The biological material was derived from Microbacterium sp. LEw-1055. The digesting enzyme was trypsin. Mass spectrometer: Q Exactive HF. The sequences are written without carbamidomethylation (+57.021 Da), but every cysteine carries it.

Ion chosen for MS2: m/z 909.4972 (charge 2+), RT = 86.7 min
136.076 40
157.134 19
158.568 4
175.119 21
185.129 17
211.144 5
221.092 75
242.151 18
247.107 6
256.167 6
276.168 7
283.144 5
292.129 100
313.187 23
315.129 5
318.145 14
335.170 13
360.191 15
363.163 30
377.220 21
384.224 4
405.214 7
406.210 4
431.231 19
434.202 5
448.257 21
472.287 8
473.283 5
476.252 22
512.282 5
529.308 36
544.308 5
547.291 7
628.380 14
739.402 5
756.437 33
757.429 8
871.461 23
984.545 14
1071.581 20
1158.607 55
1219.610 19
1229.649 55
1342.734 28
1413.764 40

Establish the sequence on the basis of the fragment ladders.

Precursor m/z = 909.4972, charge = 2+, neutral mass = 1816.980 Da.

We read the y series from the C-terminus, starting from water plus a proton (19.018):
y1 175.119: +156.101 = R
y2 276.168: +101.049 = T
y4 472.287: +196.119 = possibly P + V (order not shown)
y5 529.308: +57.021 = G
y6 628.380: +99.072 = V
y7 756.437: +128.057 = Q
y8 871.461: +115.024 = D
y9 984.545: +113.084 = L/I
y10 1071.581: +87.036 = S
y11 1158.607: +87.026 = S
y12 1229.649: +71.042 = A
y13 1342.734: +113.085 = L/I
y14 1413.764: +71.030 = A
Last y ion to whole peptide (MH+): 404.22 = an open gap

Stepping through the b ions from the N-terminus, beginning from a proton (1.007):
b2 221.092: +220.085 = possibly G + Y (order not shown)
b3 292.129: +71.037 = A
b4 405.214: +113.085 = L/I
b5 476.252: +71.038 = A

So far the sequence reads (220.085 Da)ALALASSLDQVG(196.119 Da)TR, with masses in place of the unread parts. Leu and Ile weigh the same, so both are written L.

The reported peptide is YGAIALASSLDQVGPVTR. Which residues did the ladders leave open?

- YG: calculated 220.085, observed 220.085
- PV: calculated 196.121, observed 196.119
Whole peptide: calculated 1816.968 Da, measured 1816.980.

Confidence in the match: 0.90
Fragment ions:
m/z 175.119: y(1) +R
m/z 276.168: y(2) +T
m/z 472.287: y(4) +PV
m/z 529.308: y(5) +G
m/z 628.380: y(6) +V
m/z 756.437: y(7) +Q
m/z 871.461: y(8) +D
m/z 984.545: y(9) +L
m/z 1071.581: y(10) +S
m/z 1158.607: y(11) +S
m/z 1229.649: y(12) +A
m/z 1342.734: y(13) +L
m/z 1413.764: y(14) +A
m/z 221.092: b(2) +YG
m/z 292.129: b(3) +A
m/z 405.214: b(4) +I
m/z 476.252: b(5) +A
m/z 512.282: y(5)-NH3
m/z 739.402: y(7)-NH3
m/z 377.220: a(4)
m/z 448.257: a(5)
m/z 157.134: internal AI-CO
m/z 185.129: internal AI
m/z 242.151: internal GAI
m/z 256.167: internal AIA
m/z 313.187: internal GAIA
m/z 136.076: Imm-Y